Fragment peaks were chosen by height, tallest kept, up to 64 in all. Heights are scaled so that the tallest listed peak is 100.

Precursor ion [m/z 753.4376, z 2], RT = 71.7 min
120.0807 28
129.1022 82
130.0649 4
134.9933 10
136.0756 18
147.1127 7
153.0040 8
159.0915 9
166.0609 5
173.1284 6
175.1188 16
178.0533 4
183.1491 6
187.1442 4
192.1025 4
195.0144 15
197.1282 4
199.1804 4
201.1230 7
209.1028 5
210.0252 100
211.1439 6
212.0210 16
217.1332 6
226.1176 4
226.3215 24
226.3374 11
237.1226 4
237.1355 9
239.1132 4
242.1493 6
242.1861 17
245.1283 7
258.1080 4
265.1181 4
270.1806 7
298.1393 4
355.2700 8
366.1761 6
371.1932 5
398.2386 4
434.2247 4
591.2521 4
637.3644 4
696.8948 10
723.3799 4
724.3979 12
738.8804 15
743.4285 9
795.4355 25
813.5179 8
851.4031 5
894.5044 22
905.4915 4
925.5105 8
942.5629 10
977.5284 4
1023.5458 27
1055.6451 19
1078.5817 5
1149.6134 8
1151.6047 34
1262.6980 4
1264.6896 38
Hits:
* LKLQEVASFITTR - secure
Molecular formula: C68H116N18O20 | Calculated monoisotopic mass: 1504.8613 Da | Precursor mass error: -0.5 ppm | Intensity explained: 31% | Backbone bonds with an ion: 9 of 12 | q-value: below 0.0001 | Protein match: Thiamine-triphosphatase (Thtpa, Q8CGV7) | Location: 113-125 | Precursor neutral mass: 1504.861 Da | Order not fixed by the main ion series: F9-T12
Labelled peaks:
- 120.08: imm(F)
- 175.12: y1
- 242.19: b2
- 355.27: b3
- 371.19: int. LQE
- 637.36: y5
- 696.89: y12^2+
- 724.40: y6
- 795.44: y7
- 894.50: y8
- 1023.55: y9
- 1151.60: y10
- 1264.69: y11
Probably mixed in: VHELEQQNKVLEAELLVLR, charge 3, m/z 754.09; its peaks: b2 237.14, b3 366.18, y7 813.52, y8 942.56, y9 1055.65

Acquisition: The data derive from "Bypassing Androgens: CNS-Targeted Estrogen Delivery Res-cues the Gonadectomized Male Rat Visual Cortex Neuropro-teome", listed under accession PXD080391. The sample under study is from Rattus norvegicus. Proteolytic enzyme: trypsin. The instrument in this experiment was Orbitrap Exploris 480.